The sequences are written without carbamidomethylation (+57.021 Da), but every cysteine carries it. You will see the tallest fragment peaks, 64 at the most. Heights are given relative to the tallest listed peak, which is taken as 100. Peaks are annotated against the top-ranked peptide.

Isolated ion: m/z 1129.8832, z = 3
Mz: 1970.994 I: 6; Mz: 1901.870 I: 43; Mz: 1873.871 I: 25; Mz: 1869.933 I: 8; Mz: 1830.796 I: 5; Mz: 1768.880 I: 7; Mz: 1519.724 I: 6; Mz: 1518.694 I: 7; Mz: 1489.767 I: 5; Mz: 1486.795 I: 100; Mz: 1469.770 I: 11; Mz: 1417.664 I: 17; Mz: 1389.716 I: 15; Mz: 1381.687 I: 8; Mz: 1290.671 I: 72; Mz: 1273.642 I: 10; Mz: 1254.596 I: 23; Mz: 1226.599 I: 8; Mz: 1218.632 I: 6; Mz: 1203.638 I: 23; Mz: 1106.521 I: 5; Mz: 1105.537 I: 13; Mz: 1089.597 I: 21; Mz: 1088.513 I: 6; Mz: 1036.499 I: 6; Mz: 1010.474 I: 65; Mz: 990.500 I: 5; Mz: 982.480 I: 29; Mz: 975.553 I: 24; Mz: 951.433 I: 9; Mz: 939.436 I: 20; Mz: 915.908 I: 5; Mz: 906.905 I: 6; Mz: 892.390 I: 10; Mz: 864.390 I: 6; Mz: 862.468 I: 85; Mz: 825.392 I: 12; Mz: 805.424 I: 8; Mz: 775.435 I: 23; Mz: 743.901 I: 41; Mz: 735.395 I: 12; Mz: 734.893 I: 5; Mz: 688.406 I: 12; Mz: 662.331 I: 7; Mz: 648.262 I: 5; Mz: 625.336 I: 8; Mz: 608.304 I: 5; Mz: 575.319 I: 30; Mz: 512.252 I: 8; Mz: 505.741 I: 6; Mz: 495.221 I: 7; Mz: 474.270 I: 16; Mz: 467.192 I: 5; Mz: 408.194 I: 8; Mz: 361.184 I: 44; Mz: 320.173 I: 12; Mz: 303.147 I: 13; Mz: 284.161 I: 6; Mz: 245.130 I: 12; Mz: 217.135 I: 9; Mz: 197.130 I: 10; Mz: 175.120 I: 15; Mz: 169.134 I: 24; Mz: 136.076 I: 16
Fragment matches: 175.120 -> y1 +R, 361.184 -> y3 +GE, 474.270 -> y4 +I, 575.319 -> y5 +T, 688.406 -> y6 +L, 775.435 -> y7 +S, 862.468 -> y8 +S, 975.553 -> y9 +I, 1089.597 -> y10 +N, 1203.638 -> y11 +N, 1290.671 -> y12 +S, 1486.795 -> y14 +PV, 743.901 -> y14 2+, 1768.880 -> y18, 1869.933 -> y19 +T, 1970.994 -> y20 +T, 320.173 -> b2 +YR, 662.331 -> b6, 825.392 -> b7 +Y, 939.436 -> b8 +N, 1010.474 -> b9 +A, 505.741 -> b9 2+, 1254.596 -> b11 +PF, 1417.664 -> b12 +Y, 915.908 -> b17 2+, 1901.870 -> b18 +A, 951.433 -> b18 2+, 1273.642 -> y12-NH3, 1469.770 -> y14-NH3, 734.893 -> y14-H2O 2+, 735.395 -> y14-NH3 2+, 303.147 -> b2-NH3, 906.905 -> b17-H2O 2+, 982.480 -> a9, 1226.599 -> a11, 1873.871 -> a18, 169.134 -> internal-PV-CO, 197.130 -> internal-PV, 217.135 -> internal-PF-CO, 245.130 -> internal-PF, 284.161 -> internal-PVS, 408.194 -> internal-PFY, 512.252 -> internal-PVSNN, 625.336 -> internal-PVSNNI, 136.076 -> immonium Y
Sequences that fit:
- YRPSSAYNAPFYTTN(-nh3)GGAPVSNNISSLTIGER (70%)
Neutral mass: 3386.628 Da

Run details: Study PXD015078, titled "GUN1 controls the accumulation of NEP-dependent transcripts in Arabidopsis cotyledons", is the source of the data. Biological source: Arabidopsis thaliana. Soluble protein extracts from 6-day-old seedlings grown on plates with or without the plastid translation inhibitor lincomycin were analysed by DDA proteomics to find chloroplast transit peptide fragments. Wild type and gun1 mutants were compared; the runs here are wild type (Col-0) only. The sample: strain: Col-0; genotype: wild type; material: seedlings (cotyledons); treatment: lincomycin; time: 6 days after sowing; extract: soluble protein fraction. The digest was prepared with trypsin. Spectrometer: Q Exactive.